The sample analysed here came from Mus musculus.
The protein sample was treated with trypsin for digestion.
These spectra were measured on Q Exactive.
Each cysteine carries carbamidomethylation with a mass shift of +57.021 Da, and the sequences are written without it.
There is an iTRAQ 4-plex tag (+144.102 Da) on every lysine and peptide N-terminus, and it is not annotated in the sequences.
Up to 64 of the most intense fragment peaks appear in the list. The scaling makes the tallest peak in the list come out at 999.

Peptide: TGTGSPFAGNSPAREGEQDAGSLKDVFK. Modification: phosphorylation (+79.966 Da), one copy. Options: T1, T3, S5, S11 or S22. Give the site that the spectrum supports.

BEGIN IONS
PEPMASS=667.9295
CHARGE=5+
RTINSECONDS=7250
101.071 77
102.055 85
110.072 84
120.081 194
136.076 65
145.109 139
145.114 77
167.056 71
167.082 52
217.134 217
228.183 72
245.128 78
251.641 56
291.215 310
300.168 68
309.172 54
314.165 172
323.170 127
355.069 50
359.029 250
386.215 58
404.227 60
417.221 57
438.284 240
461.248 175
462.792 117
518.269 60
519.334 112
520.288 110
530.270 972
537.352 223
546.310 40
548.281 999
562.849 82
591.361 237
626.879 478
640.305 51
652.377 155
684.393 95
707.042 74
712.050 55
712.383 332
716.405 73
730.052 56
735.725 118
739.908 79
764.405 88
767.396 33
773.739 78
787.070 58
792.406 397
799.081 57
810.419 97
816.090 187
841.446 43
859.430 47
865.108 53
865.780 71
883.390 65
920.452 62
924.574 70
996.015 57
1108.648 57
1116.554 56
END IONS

Modified at S11: TGTGSPFAGNS[Phospho]PAREGEQDAGSLKDVFK. The signal assigned to b5 at 548.281, b7 at 792.406 and b9 at 920.452 is compatible with S11 and not with S5. A modification at S11 accounts for b4 at 461.248, b5 at 548.281 and b7 at 792.406, whereas one at T3 does not. For b4 at 461.248, b5 at 548.281 and b7 at 792.406, S11 gives a match and placement on T1 gives none.

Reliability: almost certain, 99%
Assigned peaks:
ion	m/z
imm(Q)	101.07
imm(E)	102.06
imm(F)	120.08
cleaved tag	145.11
int. PF-CO	217.13
int. PF	245.13
y1	291.22
b3-H2O	386.22
b3	404.23
y2	438.28
b4	461.25
y5++	462.79
y6++	519.33
a5	520.29
b5-H2O	530.27
y3	537.35
b5	548.28
y7++	562.85
y8++	591.36
y9++	626.88
int. PAREGE	640.31
y4	652.38
y10++	684.39
y17+++	712.38
y11-NH3++	739.91
a7	764.41
b7	792.41
b9	920.45
y5	924.57